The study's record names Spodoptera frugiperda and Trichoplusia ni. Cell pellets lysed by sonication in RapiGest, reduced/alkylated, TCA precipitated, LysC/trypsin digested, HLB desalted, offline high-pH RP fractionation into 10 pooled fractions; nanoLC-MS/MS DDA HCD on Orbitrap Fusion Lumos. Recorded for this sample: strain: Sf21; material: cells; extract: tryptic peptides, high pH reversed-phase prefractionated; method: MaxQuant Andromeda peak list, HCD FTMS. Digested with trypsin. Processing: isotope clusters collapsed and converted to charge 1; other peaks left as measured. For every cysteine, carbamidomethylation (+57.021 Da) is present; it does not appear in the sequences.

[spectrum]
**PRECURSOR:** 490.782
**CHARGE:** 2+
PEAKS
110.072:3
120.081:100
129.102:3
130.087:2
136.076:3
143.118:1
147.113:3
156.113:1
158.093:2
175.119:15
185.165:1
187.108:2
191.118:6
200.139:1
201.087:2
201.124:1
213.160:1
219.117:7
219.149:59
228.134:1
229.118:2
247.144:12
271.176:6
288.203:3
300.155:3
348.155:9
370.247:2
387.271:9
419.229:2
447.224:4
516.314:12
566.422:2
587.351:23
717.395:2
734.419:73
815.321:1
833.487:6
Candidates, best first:
1. FVFAEVLR, probability 99%
Mods: none; Formula: C48H73N11O11; Monoisotopic mass: 979.5491 Da; Intensity explained: 90%; Cleavages seen: 7 of 7; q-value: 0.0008
Identified fragments:
mz,ion
120.081,immonium F
158.093,y1-NH3
175.119,y1
185.165,internal VL-CO
201.087,internal AE
201.124,internal EV-CO
213.160,internal VL
219.149,a2
229.118,internal EV
247.144,b2
271.176,y2-NH3
288.203,y2
300.155,internal AEV
348.155,internal FAE
370.247,y3-NH3
387.271,y3
447.224,internal VFAE
516.314,y4
587.351,y5
717.395,y6-NH3
734.419,y6
833.487,y7